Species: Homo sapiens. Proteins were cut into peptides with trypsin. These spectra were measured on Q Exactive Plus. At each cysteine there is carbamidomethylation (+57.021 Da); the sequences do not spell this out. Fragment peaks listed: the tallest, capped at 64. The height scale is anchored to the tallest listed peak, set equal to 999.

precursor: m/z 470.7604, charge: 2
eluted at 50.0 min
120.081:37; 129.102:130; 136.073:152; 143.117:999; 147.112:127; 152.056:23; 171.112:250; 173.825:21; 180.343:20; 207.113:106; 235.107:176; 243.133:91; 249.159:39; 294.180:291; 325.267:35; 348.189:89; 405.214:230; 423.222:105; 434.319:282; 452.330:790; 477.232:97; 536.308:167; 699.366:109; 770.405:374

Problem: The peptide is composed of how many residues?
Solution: 8 residues.

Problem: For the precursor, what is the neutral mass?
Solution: Taking the proton mass 1.00728 off the m/z and then multiplying by 2 gives 939.506 Da.

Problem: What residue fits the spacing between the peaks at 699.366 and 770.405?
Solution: Spacing 71.039 -> alanine (A), residue mass 71.037.

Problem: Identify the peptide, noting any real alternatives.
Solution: GIAYIEFK
Est. probability: 0.99

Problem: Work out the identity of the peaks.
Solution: 120.081 [immonium F], 129.102 [y1-H2O], 136.073 [immonium Y], 143.117 [a2], 147.112 [y1], 171.112 [b2], 207.113 [int AY-CO], 235.107 [int AY], 243.133 [int IE], 294.180 [y2], 348.189 [int IAY], 405.214 [b4], 423.222 [y3], 477.232 [int AYIE], 536.308 [y4], 699.366 [y5], 770.405 [y6]